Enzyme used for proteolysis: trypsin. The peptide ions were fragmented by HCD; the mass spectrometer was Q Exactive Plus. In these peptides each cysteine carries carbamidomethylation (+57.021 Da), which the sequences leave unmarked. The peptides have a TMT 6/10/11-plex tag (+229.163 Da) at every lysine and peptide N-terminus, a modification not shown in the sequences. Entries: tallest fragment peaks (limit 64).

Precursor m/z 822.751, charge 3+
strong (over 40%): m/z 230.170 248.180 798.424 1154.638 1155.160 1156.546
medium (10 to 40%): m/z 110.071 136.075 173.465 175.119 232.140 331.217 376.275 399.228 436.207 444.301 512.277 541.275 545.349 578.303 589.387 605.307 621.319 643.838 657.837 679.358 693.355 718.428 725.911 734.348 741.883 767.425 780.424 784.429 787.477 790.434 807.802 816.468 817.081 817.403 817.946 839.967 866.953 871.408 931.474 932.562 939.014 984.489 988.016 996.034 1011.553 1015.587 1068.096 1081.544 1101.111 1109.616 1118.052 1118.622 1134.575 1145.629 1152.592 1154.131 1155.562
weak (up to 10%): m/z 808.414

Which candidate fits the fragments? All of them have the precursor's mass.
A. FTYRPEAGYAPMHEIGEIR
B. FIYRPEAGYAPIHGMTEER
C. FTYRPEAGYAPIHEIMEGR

(C)
Match counts for b and y ions: 10 for A, 1 for B and 19 for C.

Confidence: 98%
Fragment assignments: 110.071 (imm(H)), 136.075 (imm(Y)), 175.119 (y1), 230.170 (cleaved tag), 232.140 (y2), 399.228 (b4^2), 436.207 (y7^2), 512.277 (b6^2), 541.275 (y9^2), 605.307 (y5), 657.837 (b9^2), 693.355 (b10^2), 734.348 (y6), 741.883 (b11^2), 780.424 (b4-NH3), 798.424 (b12^2), 817.081 (prec-NH3^3), 866.953 (b13^2), 871.408 (y7), 931.474 (b14^2), 984.489 (y8), 988.016 (b15^2), 1081.544 (y9), 1118.052 (b17^2), 1134.575 (b8-NH3)